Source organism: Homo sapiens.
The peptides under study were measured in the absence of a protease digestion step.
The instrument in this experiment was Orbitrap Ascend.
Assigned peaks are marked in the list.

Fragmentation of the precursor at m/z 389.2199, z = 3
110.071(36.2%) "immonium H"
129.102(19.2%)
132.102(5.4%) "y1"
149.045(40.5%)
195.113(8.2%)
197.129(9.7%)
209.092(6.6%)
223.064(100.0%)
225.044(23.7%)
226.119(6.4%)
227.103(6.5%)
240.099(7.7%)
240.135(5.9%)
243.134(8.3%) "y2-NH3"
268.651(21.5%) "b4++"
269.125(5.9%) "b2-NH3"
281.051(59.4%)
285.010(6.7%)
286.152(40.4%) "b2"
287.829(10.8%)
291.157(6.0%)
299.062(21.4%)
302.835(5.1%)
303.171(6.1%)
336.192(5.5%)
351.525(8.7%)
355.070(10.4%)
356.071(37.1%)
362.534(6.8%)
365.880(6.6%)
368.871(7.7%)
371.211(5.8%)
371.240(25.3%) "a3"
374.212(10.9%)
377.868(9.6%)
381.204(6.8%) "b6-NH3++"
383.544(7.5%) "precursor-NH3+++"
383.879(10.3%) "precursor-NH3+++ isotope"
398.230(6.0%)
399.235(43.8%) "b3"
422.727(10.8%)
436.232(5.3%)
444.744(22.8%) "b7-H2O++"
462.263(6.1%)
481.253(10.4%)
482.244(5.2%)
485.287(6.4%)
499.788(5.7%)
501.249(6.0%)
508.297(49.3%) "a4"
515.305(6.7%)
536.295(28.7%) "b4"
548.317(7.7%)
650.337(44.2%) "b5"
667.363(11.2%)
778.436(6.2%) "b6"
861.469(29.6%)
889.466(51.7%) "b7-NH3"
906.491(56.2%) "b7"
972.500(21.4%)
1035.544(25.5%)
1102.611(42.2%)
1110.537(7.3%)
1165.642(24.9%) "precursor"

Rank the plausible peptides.
REIHNKQQL, 99%

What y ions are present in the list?
y1.